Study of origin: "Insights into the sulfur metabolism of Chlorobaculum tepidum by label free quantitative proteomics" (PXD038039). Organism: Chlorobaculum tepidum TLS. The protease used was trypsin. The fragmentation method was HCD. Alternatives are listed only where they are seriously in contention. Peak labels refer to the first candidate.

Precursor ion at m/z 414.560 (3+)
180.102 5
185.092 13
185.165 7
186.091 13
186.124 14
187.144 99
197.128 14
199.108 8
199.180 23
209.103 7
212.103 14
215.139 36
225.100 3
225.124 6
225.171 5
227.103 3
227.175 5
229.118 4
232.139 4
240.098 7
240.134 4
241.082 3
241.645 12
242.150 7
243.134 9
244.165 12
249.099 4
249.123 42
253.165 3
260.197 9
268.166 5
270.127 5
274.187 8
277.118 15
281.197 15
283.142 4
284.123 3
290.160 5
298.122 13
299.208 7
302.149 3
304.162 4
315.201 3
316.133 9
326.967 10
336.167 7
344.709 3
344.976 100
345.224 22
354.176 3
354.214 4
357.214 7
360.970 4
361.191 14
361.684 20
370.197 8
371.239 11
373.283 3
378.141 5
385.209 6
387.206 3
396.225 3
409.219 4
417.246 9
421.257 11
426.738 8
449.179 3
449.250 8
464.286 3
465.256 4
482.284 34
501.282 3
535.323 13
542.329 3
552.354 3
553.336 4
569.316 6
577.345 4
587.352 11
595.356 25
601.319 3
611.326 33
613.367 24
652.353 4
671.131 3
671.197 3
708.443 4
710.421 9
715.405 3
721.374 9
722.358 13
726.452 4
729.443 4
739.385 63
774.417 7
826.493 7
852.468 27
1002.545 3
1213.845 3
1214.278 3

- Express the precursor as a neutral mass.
  By the relation M = (m/z − 1.00728) × 3, M is 1240.658 Da.

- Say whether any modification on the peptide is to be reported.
  No, none to report.

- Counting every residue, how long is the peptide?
  10 residues long.

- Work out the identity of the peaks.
  274.187 y2 +VR
345.224 y3 +A
482.284 y4 +H
241.645 y4^2+
611.326 y5 +E
739.385 y6 +Q
370.197 y6^2+
852.468 y7 +I
426.738 y7^2+
277.118 b2 +FE
465.256 y4-NH3
721.374 y6-H2O
722.358 y6-NH3
361.191 y6-H2O^2+
361.684 y6-NH3^2+
249.123 a2

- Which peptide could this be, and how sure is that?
  * FEIIQEHAVR (99%)

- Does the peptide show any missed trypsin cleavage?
  There are none.